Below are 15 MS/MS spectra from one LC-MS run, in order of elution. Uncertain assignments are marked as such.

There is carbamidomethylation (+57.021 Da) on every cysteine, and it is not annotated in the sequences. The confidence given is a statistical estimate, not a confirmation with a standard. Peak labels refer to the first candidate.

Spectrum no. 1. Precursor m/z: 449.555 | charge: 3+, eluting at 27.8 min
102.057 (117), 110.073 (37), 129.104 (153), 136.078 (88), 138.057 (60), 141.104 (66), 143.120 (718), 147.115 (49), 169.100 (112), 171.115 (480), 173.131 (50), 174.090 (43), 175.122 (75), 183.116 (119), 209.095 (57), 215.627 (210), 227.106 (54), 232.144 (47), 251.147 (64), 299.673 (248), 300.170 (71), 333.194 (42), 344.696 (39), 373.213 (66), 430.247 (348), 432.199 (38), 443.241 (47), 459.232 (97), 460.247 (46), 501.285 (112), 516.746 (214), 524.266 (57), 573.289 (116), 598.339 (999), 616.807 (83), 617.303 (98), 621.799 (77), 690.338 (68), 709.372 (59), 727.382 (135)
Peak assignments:
  175.122 y1
  344.696 y5++
  459.232 y7++
  516.746 y8++
  573.289 y9++
  616.807 y10++
  174.090 a2
  102.057 imm(E)
Top hit: NSLDNDRDIER [0.90]
Mods: none | Monoisotopic mass: 1345.6222 Da | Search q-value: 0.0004 | Observed mass: 1345.643 Da | Order taken from the database: N5-D6, R7-E10
Another precursor seems to contribute: GIEPAPTGR/2 at m/z 449.25, with b2 171.115, y2 232.144, y3 333.194, y4 430.247, y5 501.285, y6 598.339, y7 727.382

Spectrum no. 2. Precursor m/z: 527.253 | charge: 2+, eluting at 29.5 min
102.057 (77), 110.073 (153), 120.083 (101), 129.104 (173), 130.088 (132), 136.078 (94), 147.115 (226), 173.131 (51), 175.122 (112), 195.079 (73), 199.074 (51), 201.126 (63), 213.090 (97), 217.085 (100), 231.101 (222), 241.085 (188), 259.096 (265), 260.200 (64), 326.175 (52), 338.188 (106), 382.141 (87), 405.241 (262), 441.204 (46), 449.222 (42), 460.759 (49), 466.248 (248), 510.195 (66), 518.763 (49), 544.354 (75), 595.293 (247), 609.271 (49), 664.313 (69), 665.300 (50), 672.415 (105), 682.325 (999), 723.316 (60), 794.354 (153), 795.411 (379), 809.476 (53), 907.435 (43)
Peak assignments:
  175.122 y1
  338.188 y2
  466.248 y3
  595.293 y4
  682.325 y5
  795.411 y6
  259.096 b2
  449.222 y3-NH3
  664.313 y5-H2O
  665.300 y5-NH3
  907.435 y7-NH3
  241.085 b2-H2O
  441.204 b4-H2O
  102.057 a1
  231.101 a2
  173.131 internal IS-CO
  199.074 internal SE-H2O
  201.126 internal IS
  217.085 internal SE
  136.078 imm(Y)
Top hit: EEISEQYR [0.99]
Mods: none | Monoisotopic mass: 1052.4775 Da | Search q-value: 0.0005 | Observed mass: 1052.491 Da | Order taken from the database: none

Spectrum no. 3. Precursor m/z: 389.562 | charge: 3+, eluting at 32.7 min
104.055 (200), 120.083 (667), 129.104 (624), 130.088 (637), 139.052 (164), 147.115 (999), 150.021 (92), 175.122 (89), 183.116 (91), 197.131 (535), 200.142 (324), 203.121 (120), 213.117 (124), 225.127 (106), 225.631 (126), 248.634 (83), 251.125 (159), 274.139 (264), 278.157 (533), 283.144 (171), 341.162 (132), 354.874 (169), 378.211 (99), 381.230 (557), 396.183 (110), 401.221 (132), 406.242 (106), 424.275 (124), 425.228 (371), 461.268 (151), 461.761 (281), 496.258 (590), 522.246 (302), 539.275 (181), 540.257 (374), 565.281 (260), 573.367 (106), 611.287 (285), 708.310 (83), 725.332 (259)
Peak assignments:
  147.115 y1
  573.367 y5
  406.242 y7++
  130.088 y1-NH3
  461.268 y8-H2O++
  461.761 y8-NH3++
  200.142 a2
Top hit: NIQTHAELIK [0.90]
Mods: none | Monoisotopic mass: 1165.6455 Da | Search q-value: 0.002 | Observed mass: 1165.664 Da | Order taken from the database: N1-Q3, T4-H5, A6-I9

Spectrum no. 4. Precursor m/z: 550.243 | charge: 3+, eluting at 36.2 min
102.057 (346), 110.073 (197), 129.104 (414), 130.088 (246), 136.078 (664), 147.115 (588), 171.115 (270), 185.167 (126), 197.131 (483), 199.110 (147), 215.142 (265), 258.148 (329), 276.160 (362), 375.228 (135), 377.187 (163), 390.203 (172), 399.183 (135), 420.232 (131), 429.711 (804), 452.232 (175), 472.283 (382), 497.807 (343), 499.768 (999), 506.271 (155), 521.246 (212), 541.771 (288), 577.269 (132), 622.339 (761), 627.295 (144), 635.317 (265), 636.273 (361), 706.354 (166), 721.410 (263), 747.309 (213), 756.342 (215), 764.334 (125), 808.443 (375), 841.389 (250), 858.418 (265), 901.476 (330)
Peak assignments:
  147.115 y1
  276.160 y2
  390.203 y3
  521.246 y4
  636.273 y5
  764.334 y6
  399.183 b3
  627.295 b5
  756.342 b6
  129.104 y1-H2O
  130.088 y1-NH3
  258.148 y2-H2O
  747.309 y6-NH3
  102.057 imm(E)
  110.073 imm(H)
Top hit: NFHLDEEQDMNEK [0.99]
Mods: none | Monoisotopic mass: 1647.6835 Da | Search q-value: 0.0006 | Observed mass: 1647.707 Da | Order taken from the database: N1-H3, L4-D5
Another precursor seems to contribute: AGYSVAVYNR/2 at m/z 550.29, with y3 452.232, y5 622.339, y6 721.410, y7 808.443

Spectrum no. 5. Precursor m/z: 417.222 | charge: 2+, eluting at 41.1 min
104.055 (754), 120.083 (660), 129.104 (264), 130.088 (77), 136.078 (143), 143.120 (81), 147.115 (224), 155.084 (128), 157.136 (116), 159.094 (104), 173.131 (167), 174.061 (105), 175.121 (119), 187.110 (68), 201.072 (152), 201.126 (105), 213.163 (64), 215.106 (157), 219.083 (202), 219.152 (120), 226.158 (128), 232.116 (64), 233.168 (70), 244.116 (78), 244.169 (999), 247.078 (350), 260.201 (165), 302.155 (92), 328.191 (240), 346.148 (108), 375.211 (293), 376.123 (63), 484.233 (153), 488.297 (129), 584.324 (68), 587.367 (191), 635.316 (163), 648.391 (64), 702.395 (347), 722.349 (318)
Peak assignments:
  147.115 y1
  244.169 y2
  375.211 y3
  488.297 y4
  587.367 y5
  702.395 y6
  247.078 b2
  346.148 b3
  129.104 y1-H2O
  130.088 y1-NH3
  226.158 y2-H2O
  219.083 a2
  187.110 internal DV-CO
  213.163 internal VI
  215.106 internal DV
  328.191 internal DVI
  104.055 imm(M)
Top hit: MDVIMPK [0.99]
Mods: none | Monoisotopic mass: 832.4187 Da | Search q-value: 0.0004 | Observed mass: 832.429 Da | Order taken from the database: none

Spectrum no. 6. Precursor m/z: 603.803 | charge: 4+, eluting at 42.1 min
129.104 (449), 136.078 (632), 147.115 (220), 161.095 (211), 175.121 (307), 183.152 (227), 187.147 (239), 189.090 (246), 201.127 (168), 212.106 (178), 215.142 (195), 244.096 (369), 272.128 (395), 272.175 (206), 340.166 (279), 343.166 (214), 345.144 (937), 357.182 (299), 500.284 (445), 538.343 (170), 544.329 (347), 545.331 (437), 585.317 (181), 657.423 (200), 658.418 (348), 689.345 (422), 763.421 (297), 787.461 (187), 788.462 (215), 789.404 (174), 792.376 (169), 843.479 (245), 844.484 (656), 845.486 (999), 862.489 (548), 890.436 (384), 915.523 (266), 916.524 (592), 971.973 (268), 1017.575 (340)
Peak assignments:
  147.115 y1
  689.345 y12++
  789.404 y14++
  890.436 y16++
  971.973 y17++
  357.182 b4
  129.104 y1-H2O
  792.376 b15-H2O++
  136.078 imm(Y)
Top hit: IGGELYSDSLGDEKHDTATYIK [0.90]
Mods: none | Monoisotopic mass: 2411.1492 Da | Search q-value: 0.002 | Observed mass: 2411.183 Da | Order taken from the database: I1-E4, S7-D8, S9-L10, G11-I21

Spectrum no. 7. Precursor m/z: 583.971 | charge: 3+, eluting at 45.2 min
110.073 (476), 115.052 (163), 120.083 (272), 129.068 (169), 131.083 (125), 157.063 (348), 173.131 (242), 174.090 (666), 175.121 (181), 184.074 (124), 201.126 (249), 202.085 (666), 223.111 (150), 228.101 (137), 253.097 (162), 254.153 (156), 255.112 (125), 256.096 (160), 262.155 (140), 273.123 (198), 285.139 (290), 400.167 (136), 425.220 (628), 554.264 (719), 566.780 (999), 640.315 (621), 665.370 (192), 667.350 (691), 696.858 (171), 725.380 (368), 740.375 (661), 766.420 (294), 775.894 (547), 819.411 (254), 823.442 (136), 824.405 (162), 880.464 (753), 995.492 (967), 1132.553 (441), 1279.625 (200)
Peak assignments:
  665.370 y7
  766.420 y8
  223.111 a2
  120.083 imm(F)
Top hit: SYEKDTFITGGTGVFK [0.60]; alternatively none of these [0.40]
Observed mass: 1748.891 Da

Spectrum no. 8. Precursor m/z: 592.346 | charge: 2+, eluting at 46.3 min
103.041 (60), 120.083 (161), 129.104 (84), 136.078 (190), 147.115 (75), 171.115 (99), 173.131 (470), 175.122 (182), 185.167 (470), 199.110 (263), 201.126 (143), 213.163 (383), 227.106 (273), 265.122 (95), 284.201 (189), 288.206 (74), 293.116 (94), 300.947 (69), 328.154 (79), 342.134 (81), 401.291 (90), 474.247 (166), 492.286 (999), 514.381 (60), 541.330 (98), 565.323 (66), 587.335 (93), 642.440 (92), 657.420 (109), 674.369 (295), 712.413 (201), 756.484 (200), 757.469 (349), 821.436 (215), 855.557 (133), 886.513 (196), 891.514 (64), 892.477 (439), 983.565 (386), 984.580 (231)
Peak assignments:
  175.122 y1
  288.206 y2
  401.291 y3
  514.381 y4
  642.440 y5
  757.469 y6
  886.513 y7
  983.565 y8
  492.286 y8++
  201.126 b2
  173.131 a2
  342.134 internal PED
Top hit: SLPEDQIIIR [0.99]
Mods: none | Monoisotopic mass: 1182.6608 Da | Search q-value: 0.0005 | Observed mass: 1182.677 Da | Order taken from the database: S1-L2

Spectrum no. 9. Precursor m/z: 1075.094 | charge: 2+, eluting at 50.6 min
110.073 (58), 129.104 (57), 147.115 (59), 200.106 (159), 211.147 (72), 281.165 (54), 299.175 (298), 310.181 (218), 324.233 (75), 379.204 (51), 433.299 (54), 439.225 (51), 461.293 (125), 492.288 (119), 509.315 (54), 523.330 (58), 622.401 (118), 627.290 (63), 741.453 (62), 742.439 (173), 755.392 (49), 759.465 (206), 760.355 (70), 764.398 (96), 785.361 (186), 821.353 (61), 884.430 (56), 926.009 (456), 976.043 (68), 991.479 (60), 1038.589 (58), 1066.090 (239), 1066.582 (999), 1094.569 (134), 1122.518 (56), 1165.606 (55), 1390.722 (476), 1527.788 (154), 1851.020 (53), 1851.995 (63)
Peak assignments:
  147.115 y1
  310.181 y2
  439.225 y3
  627.290 y5
  785.361 y7
  884.430 y8
  1094.569 y10
  1165.606 y11
  1390.722 y13
  1527.788 y14
  764.398 y14++
  1851.020 y17
  926.009 y17++
  200.106 b2
  299.175 b3
  509.315 b5
  622.401 b6
  759.465 b7
  129.104 y1-H2O
  755.392 y14-H2O++
  281.165 b3-H2O
  379.204 b4-NH3
  492.288 b5-NH3
  741.453 b7-H2O
  742.439 b7-NH3
  1038.589 b10-NH3
  1066.090 precursor-H2O++
  1066.582 precursor-NH3++
  211.147 internal PL
  324.233 internal PLI
  461.293 internal PLIH
  110.073 imm(H)
Top hit: QAVPLIHPQAPLVGTGMEYK [0.99]
Mods: none | Monoisotopic mass: 2148.1401 Da | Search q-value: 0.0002 | Observed mass: 2148.173 Da | Order taken from the database: Q1-A2, P4-L5, P8-Q9, P11-L12, G14-T15, G16-M17

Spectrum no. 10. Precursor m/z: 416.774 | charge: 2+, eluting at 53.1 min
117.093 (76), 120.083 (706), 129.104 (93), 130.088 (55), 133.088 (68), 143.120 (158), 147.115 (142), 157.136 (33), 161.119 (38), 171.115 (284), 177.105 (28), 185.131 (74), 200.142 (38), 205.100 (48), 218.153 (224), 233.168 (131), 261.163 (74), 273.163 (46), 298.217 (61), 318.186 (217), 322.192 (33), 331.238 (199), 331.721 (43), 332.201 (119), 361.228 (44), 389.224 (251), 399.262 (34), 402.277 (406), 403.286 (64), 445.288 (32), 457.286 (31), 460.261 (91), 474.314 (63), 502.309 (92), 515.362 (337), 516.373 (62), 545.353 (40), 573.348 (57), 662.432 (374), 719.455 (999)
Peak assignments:
  147.115 y1
  218.153 y2
  331.238 y3
  402.277 y4
  515.362 y5
  662.432 y6
  331.721 y6++
  719.455 y7
  171.115 b2
  318.186 b3
  502.309 b5
  129.104 y1-H2O
  130.088 y1-NH3
  200.142 y2-H2O
  143.120 a2
  474.314 a5
  157.136 internal LA-CO
  177.105 internal GF-CO
  185.131 internal LA
  205.100 internal GF
  233.168 internal FL-CO
  261.163 internal FL
  298.217 internal LAL
  332.201 internal FLA
  389.224 internal GFLA
  445.288 internal FLAL
  120.083 imm(F)
Top hit: LGFLALAK [0.99]
Mods: none | Monoisotopic mass: 831.5218 Da | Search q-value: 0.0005 | Observed mass: 831.533 Da | Order taken from the database: none

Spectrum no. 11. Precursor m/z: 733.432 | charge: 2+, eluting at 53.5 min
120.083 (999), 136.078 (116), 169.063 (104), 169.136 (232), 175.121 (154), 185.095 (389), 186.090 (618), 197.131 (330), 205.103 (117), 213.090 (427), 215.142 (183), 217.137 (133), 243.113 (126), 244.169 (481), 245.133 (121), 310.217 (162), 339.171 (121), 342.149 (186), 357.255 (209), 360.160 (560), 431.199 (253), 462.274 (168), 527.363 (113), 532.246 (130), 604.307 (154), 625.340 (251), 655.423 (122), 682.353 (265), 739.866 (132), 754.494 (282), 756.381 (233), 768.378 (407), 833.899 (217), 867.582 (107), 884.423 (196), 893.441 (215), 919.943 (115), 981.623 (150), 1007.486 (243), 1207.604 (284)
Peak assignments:
  244.169 y2
  357.255 y3
  527.363 y5
  655.423 y6
  754.494 y7
  867.582 y8
  981.623 y9
  339.171 b3-H2O
  215.142 a2
Top hit: ELNQNIVQGILPK [0.99]
Mods: none | Monoisotopic mass: 1464.8300 Da | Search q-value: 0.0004 | Observed mass: 1464.849 Da | Order taken from the database: E1-Q4, G9-I10, P12-K13

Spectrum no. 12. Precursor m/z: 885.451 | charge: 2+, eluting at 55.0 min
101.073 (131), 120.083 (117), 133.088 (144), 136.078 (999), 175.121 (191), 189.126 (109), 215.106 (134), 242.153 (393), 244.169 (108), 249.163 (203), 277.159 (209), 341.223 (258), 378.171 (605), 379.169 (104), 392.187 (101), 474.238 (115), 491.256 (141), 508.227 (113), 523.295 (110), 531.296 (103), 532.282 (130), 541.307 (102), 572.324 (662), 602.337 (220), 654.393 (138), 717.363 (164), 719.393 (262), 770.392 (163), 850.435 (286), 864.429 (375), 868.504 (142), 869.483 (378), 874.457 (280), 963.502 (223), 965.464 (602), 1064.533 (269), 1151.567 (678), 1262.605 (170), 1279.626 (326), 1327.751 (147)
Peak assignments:
  175.121 y1
  572.324 y5
  719.393 y6
  850.435 y7
  965.464 y8
  1064.533 y9
  1151.567 y10
  1279.626 y11
  215.106 b2
  378.171 b3
  491.256 b4
  1262.605 y11-NH3
  242.153 internal LQ
  249.163 internal YL-CO
  277.159 internal YL
  392.187 internal DYL
  474.238 internal FPQT
  101.073 imm(Q)
  120.083 imm(F)
  136.078 imm(Y)
Top hit: VDYLQSVDMFPQTAR [0.90]
Mods: none | Monoisotopic mass: 1768.8454 Da | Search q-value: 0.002 | Observed mass: 1768.887 Da | Order taken from the database: V1-D2, P11-A14
Another precursor seems to contribute: VSQAINQTPDKYAYLVFDAGVAER/3 at m/z 885.80, with y5 531.296, y6 602.337, y7 717.363, y8 864.429, y9 963.502

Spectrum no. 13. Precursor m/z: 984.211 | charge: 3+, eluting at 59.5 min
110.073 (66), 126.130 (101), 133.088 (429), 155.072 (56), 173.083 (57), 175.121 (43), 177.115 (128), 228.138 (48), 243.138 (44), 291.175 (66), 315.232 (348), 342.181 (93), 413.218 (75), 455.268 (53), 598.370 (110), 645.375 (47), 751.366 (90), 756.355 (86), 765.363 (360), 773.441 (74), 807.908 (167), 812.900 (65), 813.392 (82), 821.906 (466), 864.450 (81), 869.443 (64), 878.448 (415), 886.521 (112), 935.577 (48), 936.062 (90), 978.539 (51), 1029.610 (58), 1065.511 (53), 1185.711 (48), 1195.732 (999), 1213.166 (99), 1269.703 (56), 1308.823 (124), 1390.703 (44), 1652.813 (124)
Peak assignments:
  175.121 y1
  645.375 y6
  773.441 y7
  886.521 y8
  1195.732 y11
  598.370 y11++
  1308.823 y12
  1213.166 y22++
  1269.703 y23++
  228.138 b2
  413.218 b4
  1065.511 b10
  765.363 b14++
  821.906 b15++
  878.448 b16++
  756.355 b14-H2O++
  812.900 b15-H2O++
  813.392 b15-NH3++
  869.443 b16-H2O++
  978.539 precursor-NH3+++
  110.073 imm(H)
Top hit: INGQIGEDHTPETHLIPLVLQTALGQR [0.90]
Mods: none | Monoisotopic mass: 2949.5672 Da | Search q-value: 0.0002 | Observed mass: 2949.611 Da | Order taken from the database: I1-N2, G3-Q4, G6-T10, P11-H14, P17-V19, T22-Q26

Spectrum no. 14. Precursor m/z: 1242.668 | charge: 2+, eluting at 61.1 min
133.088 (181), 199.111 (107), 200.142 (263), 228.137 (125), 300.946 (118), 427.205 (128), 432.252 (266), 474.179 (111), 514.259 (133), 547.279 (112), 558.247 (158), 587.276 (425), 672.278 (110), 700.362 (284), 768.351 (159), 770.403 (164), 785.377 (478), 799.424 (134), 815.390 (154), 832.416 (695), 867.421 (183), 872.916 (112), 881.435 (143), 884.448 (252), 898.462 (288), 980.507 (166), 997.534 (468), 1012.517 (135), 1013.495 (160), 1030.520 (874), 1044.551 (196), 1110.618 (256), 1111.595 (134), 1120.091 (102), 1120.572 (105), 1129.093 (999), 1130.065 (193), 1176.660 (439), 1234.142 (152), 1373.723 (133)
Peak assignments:
  432.252 y4
  547.279 y5
  1373.723 y12
  1129.093 y20++
  228.137 b2
  799.424 y14-NH3++
  1120.091 y20-H2O++
  1120.572 y20-NH3++
  200.142 a2
  1234.142 precursor-NH3++
  514.259 internal PTSLD
Top hit: NIPTSLDEQIKVEVEEIDGLDK [0.45]; alternatively NIPTSLDEQIKVEVEELDGLDK [0.15]; alternatively none of these [0.40]
These differ only by I and L, which have the same mass.
Observed mass: 2483.321 Da

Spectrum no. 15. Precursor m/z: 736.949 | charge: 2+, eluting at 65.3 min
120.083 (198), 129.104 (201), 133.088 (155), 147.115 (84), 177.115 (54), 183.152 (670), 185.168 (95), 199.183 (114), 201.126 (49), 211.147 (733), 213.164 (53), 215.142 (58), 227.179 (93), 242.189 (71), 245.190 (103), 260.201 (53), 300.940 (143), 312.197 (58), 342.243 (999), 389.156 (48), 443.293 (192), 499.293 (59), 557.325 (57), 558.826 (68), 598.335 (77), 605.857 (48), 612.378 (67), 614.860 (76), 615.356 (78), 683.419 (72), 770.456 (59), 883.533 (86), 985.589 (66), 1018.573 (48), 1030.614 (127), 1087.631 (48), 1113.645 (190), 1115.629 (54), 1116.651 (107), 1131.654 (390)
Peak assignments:
  245.190 y2
  342.243 y3
  443.293 y4
  242.189 b2
  499.293 b4
  612.378 b5
  683.419 b6
  770.456 b7
  883.533 b8
  1030.614 b9
  1131.654 b10
  614.860 b11++
  227.179 y2-H2O
  1113.645 b10-H2O
  557.325 b10-H2O++
  605.857 b11-H2O++
  183.152 internal PI-CO
  201.126 internal SL
  211.147 internal PI
  312.197 internal TPI
  120.083 imm(F)
Top hit: LKEQLASLFTPIL [0.99]
Mods: none | Monoisotopic mass: 1471.8650 Da | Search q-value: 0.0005 | Observed mass: 1471.883 Da | Order taken from the database: L1-K2, E3-Q4

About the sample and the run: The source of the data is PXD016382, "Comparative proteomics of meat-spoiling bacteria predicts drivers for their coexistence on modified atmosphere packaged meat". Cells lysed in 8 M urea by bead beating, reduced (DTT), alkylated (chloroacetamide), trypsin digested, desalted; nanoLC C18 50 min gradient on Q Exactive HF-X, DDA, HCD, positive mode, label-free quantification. Conditions of this sample: material: bacterial cells; medium: meat simulation medium; time: exponential growth phase. Cleaved with trypsin. Instrument: Q Exactive HF-X (fragmentation by HCD).